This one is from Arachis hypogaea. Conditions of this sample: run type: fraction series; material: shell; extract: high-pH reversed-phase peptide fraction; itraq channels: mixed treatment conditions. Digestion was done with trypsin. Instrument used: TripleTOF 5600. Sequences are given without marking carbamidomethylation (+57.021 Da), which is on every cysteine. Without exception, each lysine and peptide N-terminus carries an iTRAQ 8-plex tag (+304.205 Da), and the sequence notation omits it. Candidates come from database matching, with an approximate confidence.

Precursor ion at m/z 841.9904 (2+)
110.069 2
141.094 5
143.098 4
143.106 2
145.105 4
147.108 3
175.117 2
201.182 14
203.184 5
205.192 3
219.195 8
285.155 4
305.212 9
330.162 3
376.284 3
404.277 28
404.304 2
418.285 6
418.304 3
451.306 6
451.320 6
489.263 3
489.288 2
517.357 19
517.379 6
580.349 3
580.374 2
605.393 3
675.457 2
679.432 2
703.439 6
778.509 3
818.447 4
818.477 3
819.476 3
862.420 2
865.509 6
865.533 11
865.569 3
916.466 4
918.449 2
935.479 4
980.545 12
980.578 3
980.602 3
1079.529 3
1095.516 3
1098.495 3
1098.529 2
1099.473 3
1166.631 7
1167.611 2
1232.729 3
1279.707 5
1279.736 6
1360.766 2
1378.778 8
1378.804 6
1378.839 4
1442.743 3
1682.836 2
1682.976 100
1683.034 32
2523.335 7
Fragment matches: cleaved tag at 305.212 | a1 at 376.284 | b1 at 404.277 | y1 at 451.320 | b2 at 517.357 | a3 at 675.457 | y3 at 679.432 | b3 at 703.439 | y4 at 778.509 | b4 at 818.477 | b4 iso1 at 819.476 | y5 at 865.533 | y6 at 980.545 | y7 at 1166.631 | y8 at 1279.707
What it could be:
#1 VLWN[Deamidated]SVVEK [0.99]
Monoisotopic mass: 1681.9864 Da | Matched intensity: 27% | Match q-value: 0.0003